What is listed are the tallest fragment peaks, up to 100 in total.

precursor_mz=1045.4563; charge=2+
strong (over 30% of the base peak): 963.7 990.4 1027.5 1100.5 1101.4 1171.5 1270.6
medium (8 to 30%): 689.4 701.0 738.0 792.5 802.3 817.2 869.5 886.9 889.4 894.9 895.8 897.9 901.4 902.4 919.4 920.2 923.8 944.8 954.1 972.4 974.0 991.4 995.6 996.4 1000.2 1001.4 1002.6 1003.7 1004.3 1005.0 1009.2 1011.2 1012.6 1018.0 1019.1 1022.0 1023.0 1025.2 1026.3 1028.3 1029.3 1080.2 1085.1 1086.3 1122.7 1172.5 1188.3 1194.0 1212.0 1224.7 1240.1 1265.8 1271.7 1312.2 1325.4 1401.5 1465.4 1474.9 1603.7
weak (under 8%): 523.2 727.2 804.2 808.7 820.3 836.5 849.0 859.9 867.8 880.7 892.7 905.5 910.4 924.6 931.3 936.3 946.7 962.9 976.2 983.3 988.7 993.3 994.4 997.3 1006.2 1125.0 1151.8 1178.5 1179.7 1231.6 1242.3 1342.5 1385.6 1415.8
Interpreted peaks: y5 = 689.4, y9 = 1100.5, y10 +A = 1171.5, y11 +V = 1270.6, y13²⁺ +GF = 738.0, y14 +E = 1603.7, y15²⁺ +D = 859.9, b7 = 820.3, b8 +V = 919.4, b9 +A = 990.4, b13 = 1401.5, b7-H2O = 802.3, b8-H2O = 901.4, b9-H2O = 972.4, b8 iso1 = 920.2, b9 iso1 = 991.4, y9 iso1 = 1101.4, y10 iso1 = 1172.5, y11 iso1 = 1271.7
Interpretation: DQQDEGFVAGPEQQEQER (prob. 0.99)
PTMs: none
Elemental formula: C85H128N26O36
Calculated monoisotopic mass: 2088.8985 Da
Cleavages seen: 7 of 17

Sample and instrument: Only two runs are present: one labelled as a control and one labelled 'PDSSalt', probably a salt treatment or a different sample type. Proteins were cut into peptides with trypsin. Spectra were acquired by CID fragmentation. MS2 resolution: low (0.5 m/z tolerance).